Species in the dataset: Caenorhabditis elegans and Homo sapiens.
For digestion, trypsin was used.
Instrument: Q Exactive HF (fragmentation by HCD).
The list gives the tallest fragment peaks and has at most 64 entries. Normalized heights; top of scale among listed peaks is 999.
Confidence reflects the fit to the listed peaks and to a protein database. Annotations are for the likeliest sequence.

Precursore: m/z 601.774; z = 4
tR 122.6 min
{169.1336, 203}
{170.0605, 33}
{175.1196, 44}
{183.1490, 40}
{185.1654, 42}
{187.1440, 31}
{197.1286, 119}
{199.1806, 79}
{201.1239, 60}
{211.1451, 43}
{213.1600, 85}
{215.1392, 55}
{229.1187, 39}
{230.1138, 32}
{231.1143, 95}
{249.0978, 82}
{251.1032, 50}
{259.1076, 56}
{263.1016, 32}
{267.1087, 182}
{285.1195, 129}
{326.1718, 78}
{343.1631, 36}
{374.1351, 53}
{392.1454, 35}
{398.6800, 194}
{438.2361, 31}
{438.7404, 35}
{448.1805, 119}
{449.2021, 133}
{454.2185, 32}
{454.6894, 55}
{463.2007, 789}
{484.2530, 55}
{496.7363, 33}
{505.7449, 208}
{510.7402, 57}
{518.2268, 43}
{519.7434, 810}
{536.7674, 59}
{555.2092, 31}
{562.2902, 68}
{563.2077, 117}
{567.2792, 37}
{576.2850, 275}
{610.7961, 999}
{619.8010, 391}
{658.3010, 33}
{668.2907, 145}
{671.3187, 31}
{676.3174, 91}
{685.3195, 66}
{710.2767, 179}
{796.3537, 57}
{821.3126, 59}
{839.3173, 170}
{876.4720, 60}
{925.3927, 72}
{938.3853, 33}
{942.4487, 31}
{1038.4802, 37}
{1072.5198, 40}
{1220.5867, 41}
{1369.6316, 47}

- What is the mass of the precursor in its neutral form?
  2403.067 Da = 4 × (m/z − 1.00728).

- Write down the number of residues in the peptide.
  19 amino acid residues.

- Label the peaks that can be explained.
  169.1336 = internal PV-CO, 197.1286 = internal PV, 201.1239 = internal LS, 229.1187 = internal VE, 263.1016 = internal FD, 267.1087 = y2-H2O, 285.1195 = y2, 326.1718 = internal PVE, 374.1351 = internal EFD-H2O, 392.1454 = internal EFD, 398.6800 = b6++, 448.1805 = y3, 454.6894 = b7-NH3++, 463.2007 = b7++, 510.7402 = b8-H2O++, 518.2268 = y8++, 519.7434 = b8++, 555.2092 = internal EFDY, 563.2077 = y4, 567.2792 = b9-H2O++, 576.2850 = b9++, 610.7961 = b10-H2O++, 619.8010 = b10++, 668.2907 = b5, 676.3174 = b11-H2O++, 685.3195 = b11++, 710.2767 = y5, 796.3537 = b6, 821.3126 = y6-H2O, 839.3173 = y6, 925.3927 = b7, 938.3853 = y7, 1038.4802 = b8, 1220.5867 = b10-H2O, 1369.6316 = b11

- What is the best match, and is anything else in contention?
  MNREHQELLSMPVEFDYEH
How sure: 99%

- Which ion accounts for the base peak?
  m/z 610.7961 represents b10-H2O++, namely the first 10 residues (MNREHQELLS), charge 2+ after loss of water.